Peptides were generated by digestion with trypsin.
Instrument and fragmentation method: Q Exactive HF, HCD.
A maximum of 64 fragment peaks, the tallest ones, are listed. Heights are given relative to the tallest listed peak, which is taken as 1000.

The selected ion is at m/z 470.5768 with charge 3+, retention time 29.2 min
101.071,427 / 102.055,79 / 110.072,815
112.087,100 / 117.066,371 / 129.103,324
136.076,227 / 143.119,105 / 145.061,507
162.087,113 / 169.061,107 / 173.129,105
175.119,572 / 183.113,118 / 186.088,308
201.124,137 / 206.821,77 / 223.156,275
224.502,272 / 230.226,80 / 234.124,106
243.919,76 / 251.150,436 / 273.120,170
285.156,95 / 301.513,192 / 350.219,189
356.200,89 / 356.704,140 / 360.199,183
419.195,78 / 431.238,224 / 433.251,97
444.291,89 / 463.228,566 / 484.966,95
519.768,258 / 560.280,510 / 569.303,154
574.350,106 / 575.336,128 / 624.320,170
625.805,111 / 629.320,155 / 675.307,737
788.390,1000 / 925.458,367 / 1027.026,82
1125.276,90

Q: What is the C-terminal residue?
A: R (arginine).

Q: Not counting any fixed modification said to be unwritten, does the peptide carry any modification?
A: Negative.

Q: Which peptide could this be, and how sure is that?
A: SGQVLHLDEANAR (99%)

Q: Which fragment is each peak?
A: 175.119 y(1) | 360.199 y(3) | 431.238 y(4) | 560.280 y(5) | 675.307 y(6) | 788.390 y(7) | 925.458 y(8) | 463.228 y(8)^2+ | 519.768 y(9)^2+ | 569.303 y(10)^2+ | 145.061 b(2) | 273.120 b(3) | 117.066 a(2) | 186.088 int. GQ | 223.156 int. LH-CO | 251.150 int. LH | 285.156 int. GQV | 350.219 int. VLH | 101.071 imm(Q) | 102.055 imm(E) | 110.072 imm(H) | 112.087 imm(R-NH3)

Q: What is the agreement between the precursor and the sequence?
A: A theoretical m/z of 470.5759 puts the error at +1.9 ppm.

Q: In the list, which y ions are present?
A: y1, y3, y4, y5, y6, y7, y8, y9 and y10.

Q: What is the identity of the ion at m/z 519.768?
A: Ion: y(9)^2+. m/z: 519.768. Corresponds to the last 9 residues (LHLDEANAR), charge 2+.

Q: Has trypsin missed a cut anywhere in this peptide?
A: Missed cleavages: none.